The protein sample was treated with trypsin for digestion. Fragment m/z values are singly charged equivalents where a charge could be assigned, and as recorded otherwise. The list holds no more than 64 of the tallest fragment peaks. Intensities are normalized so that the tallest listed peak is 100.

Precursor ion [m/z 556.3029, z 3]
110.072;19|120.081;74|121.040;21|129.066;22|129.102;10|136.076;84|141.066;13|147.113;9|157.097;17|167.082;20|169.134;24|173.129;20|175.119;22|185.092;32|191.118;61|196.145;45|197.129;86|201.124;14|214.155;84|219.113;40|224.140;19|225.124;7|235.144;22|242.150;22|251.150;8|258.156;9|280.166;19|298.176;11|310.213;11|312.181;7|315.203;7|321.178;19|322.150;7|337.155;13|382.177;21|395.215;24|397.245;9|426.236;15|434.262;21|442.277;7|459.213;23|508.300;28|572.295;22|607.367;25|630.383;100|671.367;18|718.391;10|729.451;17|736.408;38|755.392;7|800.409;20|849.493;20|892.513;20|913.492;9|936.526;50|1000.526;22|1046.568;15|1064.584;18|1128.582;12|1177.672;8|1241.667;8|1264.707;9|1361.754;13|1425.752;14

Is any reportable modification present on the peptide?
Yes, the peptide carries oxidation on M13.

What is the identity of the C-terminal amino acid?
Arginine, i.e. R.

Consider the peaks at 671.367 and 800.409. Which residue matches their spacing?
Gap 129.042: glutamate (E), residue mass 129.043.

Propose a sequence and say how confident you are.
QLPSLQSLEVLHM[Oxidation]R
Conf.: very high

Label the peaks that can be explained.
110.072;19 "Imm-H"|120.081;74 "?"|121.040;21 "?"|129.066;22 "?"|129.102;10 "?"|136.076;84 "?"|141.066;13 "?"|147.113;9 "?"|157.097;17 "?"|167.082;20 "?"|169.134;24 "?"|173.129;20 "?"|175.119;22 "y(1)"|185.092;32 "?"|191.118;61 "?"|196.145;45 "?"|197.129;86 "?"|201.124;14 "?"|214.155;84 "a(2)"|219.113;40 "?"|224.140;19 "b(2)-H2O"|225.124;7 "b(2)-NH3"|235.144;22 "?"|242.150;22 "b(2)"|251.150;8 "?"|258.156;9 "y(2)-CH4SO"|280.166;19 "int. LPS-H2O"|298.176;11 "int. LPS"|310.213;11 "?"|312.181;7 "?"|315.203;7 "?"|321.178;19 "?"|322.150;7 "?"|337.155;13 "?"|382.177;21 "?"|395.215;24 "y(3)-CH4SO"|397.245;9 "?"|426.236;15 "b(4)"|434.262;21 "?"|442.277;7 "?"|459.213;23 "y(3)"|508.300;28 "y(4)-CH4SO"|572.295;22 "y(4)"|607.367;25 "y(5)-CH4SO"|630.383;100 "?"|671.367;18 "y(5)"|718.391;10 "?"|729.451;17 "?"|736.408;38 "y(6)-CH4SO"|755.392;7 "?"|800.409;20 "y(6)"|849.493;20 "y(7)-CH4SO"|892.513;20 "?"|913.492;9 "y(7)"|936.526;50 "y(8)-CH4SO"|1000.526;22 "y(8)"|1046.568;15 "?"|1064.584;18 "y(9)-CH4SO"|1128.582;12 "y(9)"|1177.672;8 "y(10)-CH4SO"|1241.667;8 "y(10)"|1264.707;9 "y(11)-CH4SO"|1361.754;13 "y(12)-CH4SO"|1425.752;14 "y(12)"

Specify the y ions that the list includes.
y1, y3, y4, y5, y6, y7, y8, y9, y10 and y12.